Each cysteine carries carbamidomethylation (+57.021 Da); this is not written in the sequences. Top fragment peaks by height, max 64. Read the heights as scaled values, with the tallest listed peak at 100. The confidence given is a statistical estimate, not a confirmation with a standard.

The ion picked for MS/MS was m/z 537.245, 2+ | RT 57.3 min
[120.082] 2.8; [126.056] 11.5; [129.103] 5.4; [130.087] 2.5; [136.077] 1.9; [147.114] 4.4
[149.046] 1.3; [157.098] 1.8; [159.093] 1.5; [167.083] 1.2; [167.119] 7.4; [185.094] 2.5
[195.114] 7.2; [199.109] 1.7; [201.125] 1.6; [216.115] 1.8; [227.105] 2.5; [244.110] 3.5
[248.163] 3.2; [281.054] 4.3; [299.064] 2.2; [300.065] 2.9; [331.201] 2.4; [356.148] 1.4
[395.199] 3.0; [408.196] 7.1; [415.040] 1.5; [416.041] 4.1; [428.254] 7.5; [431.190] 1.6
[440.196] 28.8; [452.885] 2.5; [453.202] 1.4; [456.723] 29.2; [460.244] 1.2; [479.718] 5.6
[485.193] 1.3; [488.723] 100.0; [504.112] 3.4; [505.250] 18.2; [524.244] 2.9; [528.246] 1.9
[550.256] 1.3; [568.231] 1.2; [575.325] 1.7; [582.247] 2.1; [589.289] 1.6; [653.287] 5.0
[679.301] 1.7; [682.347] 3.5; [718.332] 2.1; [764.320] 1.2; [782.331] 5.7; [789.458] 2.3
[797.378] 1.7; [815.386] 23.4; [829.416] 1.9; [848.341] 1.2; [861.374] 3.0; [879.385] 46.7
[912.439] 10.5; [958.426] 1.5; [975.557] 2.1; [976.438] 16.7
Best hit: PPPEEEM[+15.9949]TK 99%
Chemical formula: C45H72N10O18S | Explained intensity: 83% | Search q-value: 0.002 | Observed mass: 1072.475 Da | Order not shown by the fragments: none
Identified fragments: y1 (147.11) | y2 (248.16) | y3 (395.20) | y4 (524.24) | y5 (653.29) | y6 (782.33) | y7 (879.39) | y7++ (440.20) | y8 (976.44) | y8++ (488.72) | b2 (195.11) | b5 (550.26) | b6 (679.30) | y1-H2O (129.10) | y1-NH3 (130.09) | y3-CH4SO (331.20) | y4-CH4SO (460.24) | y5-CH4SO (589.29) | y6-CH4SO (718.33) | y6-H2O (764.32) | y7-CH4SO (815.39) | y7-H2O (861.37) | y7-CH4SO++ (408.20) | y7-H2O++ (431.19) | y8-CH4SO (912.44) | y8-H2O (958.43) | y8-CH4SO++ (456.72) | y8-H2O++ (479.72) | a2 (167.12) | parent-CH4SO++ (505.25) | parent-H2O++ (528.25) | int PE-CO (199.11) | int PE (227.11) | int PEE (356.15) | int PPEE (453.20) | int PEEE (485.19) | int PPEEE (582.25)

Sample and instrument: Species sampled: Homo sapiens. Immunoprecipitation from HEK293T cells, digested peptides analyzed on Orbitrap Fusion Lumos with Easy nLC, C18 50 cm column, 90 min gradient, HCD fragmentation. Experimental condition: strain: HEK293T; material: cells. The protein sample was treated with trypsin for digestion. For these measurements the instrument was Orbitrap Fusion Lumos.